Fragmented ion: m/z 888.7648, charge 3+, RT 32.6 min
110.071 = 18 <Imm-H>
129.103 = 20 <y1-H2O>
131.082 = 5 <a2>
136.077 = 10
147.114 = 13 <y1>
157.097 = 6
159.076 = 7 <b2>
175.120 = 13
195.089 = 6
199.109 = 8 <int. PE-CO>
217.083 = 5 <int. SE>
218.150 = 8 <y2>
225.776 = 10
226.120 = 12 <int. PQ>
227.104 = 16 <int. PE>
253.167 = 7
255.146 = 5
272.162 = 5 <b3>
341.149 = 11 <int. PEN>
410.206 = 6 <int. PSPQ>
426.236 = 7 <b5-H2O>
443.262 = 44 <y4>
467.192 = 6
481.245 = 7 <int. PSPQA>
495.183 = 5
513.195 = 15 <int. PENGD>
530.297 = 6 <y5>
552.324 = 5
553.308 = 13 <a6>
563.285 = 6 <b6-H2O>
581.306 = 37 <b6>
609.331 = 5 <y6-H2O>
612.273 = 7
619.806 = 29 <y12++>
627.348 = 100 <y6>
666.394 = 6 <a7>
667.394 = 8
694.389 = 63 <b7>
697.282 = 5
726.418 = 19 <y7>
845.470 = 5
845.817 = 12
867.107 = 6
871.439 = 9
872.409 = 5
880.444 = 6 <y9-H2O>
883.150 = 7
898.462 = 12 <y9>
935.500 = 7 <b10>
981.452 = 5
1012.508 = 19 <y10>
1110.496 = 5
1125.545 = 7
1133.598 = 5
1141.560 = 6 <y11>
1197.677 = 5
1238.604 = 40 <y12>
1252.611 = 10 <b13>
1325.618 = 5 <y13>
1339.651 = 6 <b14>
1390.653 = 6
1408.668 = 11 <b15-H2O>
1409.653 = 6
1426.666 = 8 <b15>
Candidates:
1. SAITAHIPGSTSESSPENGDVPSPQAK - 99%
Theoretical neutral mass: 2663.2675 Da
Share of listed intensity explained: 78%
Measured neutral mass: 2663.273 Da
Order not fixed by the main ion series: S1-A2, T4-H6, P8-S10, T11-E13, G19-D20, P24-Q25

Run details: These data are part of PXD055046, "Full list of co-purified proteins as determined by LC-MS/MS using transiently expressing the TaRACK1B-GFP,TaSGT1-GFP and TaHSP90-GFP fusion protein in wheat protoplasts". Organism of origin: Triticum aestivum. GFP-tagged wheat proteins TaRACK1B, TaSGT1 and TaHSP90 were transiently expressed in wheat protoplasts and immunoprecipitated to identify their co-purifying interacting proteins by LC-MS/MS. Each run holds the pull-down of one bait protein. Recorded for this sample: material: protoplasts; genotype: transient expression of TaSGT1-GFP; treatment: bait TaSGT1-GFP; time: 16 h after transfection; extract: immunoprecipitation eluate. The proteins were cleaved with trypsin. The method of fragmentation was HCD.